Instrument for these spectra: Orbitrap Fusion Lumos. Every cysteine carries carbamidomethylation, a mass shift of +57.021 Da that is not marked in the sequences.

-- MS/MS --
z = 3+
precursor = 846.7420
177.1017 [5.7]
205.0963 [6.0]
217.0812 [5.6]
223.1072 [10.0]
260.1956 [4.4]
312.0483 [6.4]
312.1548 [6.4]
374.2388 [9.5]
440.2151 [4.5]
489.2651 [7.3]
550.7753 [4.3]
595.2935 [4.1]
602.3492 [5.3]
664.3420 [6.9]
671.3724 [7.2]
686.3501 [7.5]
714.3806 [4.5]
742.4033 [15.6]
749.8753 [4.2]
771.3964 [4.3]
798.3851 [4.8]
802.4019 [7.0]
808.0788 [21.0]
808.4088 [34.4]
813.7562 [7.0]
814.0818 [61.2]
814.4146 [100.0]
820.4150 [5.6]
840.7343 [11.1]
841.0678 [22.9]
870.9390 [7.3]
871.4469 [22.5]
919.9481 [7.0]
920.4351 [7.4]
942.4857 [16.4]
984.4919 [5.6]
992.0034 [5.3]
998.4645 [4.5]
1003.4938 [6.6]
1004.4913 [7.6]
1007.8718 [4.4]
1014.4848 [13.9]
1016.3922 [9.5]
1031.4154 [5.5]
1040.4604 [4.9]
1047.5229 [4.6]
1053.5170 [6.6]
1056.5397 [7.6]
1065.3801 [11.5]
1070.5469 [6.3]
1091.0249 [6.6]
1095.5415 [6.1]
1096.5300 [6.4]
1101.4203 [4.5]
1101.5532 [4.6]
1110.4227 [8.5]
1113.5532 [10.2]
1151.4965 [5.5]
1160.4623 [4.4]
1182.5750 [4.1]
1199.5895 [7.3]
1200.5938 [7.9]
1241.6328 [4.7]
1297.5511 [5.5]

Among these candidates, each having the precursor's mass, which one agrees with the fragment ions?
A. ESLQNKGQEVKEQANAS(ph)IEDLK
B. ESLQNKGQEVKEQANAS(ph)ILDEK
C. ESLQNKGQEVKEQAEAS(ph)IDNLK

C = ESLQNKGQEVKEQAEAS(ph)IDNLK. Matched b and y ions stand at 9 for A, 8 for B and 11 for C.

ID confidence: 99%
Assigned peaks: {"b2+": 217.0812, "y2+": 260.1956, "b3-H2O+": 312.1548, "y3+": 374.2388, "b4-H2O+": 440.2151, "y4+": 489.2651, "y5+": 602.3492, "y12-H3PO4++": 664.3420, "y6-H3PO4+": 671.3724, "y7-H3PO4+": 742.4033, "b13++": 749.8753, "precursor-H3PO4+++": 814.0818, "precursor-H3PO4+++ isotope": 814.4146, "precursor-H2O+++": 840.7343, "precursor-NH3+++": 841.0678, "y16-H3PO4++": 870.9390, "y8-H3PO4+": 871.4469, "y9-H3PO4+": 942.4857, "y18-H3PO4++": 992.0034, "b9+": 1014.4848, "y9+": 1040.4604, "y10-H3PO4+": 1070.5469, "b20-H3PO4++": 1091.0249, "b10-H2O+": 1095.5415, "b10-NH3+": 1096.5300, "b10+": 1113.5532, "y10-NH3+": 1151.4965, "y11-H3PO4+": 1199.5895, "y11-H3PO4+ isotope": 1200.5938, "b11+": 1241.6328, "y11+": 1297.5511}